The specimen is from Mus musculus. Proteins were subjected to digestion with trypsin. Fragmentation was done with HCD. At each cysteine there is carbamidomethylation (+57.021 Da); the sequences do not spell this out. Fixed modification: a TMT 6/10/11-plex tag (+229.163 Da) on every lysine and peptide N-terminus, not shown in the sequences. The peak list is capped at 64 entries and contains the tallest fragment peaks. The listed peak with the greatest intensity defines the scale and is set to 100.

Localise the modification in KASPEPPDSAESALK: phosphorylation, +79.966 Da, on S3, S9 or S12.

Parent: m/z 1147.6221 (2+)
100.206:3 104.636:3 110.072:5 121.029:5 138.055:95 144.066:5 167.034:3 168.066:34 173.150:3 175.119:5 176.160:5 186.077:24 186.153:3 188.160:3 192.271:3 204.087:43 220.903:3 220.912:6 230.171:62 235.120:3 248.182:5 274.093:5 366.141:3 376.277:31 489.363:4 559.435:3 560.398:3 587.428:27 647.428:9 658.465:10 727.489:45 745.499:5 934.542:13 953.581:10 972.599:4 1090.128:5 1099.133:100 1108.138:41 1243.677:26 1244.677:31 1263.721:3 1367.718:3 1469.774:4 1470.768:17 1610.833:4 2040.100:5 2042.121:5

S3 accounts for y7 at 934.542, y10 at 1243.677 and y12 at 1469.774, which S9 cannot do. There is a fit between y4 at 647.428, y7 at 934.542 and y10 at 1243.677 and S3, and none between y4 at 647.428, y7 at 934.542 and y10 at 1243.677 and S12. Site: S3. Peptide: KAS(+79.97)PEPPDSAESALK.

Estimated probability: 0.99
Fragment ions:
230.171 whole tag
727.489 b3-H3PO4
376.277 y1
1244.677 y10 13C
587.428 b1
1243.677 y10
934.542 y7
658.465 b2
953.581 b5-H3PO4
647.428 y4
489.363 y2
1469.774 y12
559.435 a1
560.398 y3